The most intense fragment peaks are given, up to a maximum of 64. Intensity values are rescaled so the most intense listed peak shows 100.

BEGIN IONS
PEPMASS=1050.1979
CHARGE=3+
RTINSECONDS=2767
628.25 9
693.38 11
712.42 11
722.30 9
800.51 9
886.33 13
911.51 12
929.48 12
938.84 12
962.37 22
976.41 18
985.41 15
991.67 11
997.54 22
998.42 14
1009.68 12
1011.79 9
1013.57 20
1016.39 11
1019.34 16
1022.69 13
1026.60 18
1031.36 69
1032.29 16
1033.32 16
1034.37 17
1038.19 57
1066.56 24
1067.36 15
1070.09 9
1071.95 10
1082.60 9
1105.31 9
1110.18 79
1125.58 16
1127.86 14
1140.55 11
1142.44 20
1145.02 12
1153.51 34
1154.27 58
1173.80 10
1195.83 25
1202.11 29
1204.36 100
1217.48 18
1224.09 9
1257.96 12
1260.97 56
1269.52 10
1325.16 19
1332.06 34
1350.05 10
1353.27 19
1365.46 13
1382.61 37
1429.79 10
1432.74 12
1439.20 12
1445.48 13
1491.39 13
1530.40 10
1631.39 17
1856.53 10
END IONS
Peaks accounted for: 722.30 y6, 800.51 y14^2, 938.84 y16^2 +Q[Deamidated]F, 1031.36 y18^2 +GE, 1110.18 y20^2 +SA, 1154.27 y21^2 +S, 1204.36 y22^2 +T, 1260.97 y23^2 +L, 1325.16 y24^2 +Q, 1382.61 y25^2 +D, 1439.20 y26^2 +L, 628.25 b6, 929.48 b9 +LTS, 1016.39 b10 +S, 1033.32 b20^2, 1066.56 y9-H2O, 911.51 b9-H2O, 997.54 b19^2 or y27^3
ID: SAILDQLTSSAGEQ[Deamidated]FTQSQAQYAIDHLPK
Estimated confidence: 0.40
Other possibilities: SAILDQLTSSAGEQFTQ[Deamidated]SQAQYAIDHLPK (0.15); SAILDQLTSSAGEQFTQSQ[Deamidated]AQYAIDHLPK (0.10); SAILDQLTSSAGEQFTQSQAQYAIDHLPK as its M+1 isotope (0.10); none of these (0.25)

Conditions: Sampled organism(s): Lactiplantibacillus plantarum WCFS1. The proteins had been digested by trypsin. Fragmentation: CID; instrument: LTQ Orbitrap. Fragments were measured at unit resolution, so match them within 0.5 m/z.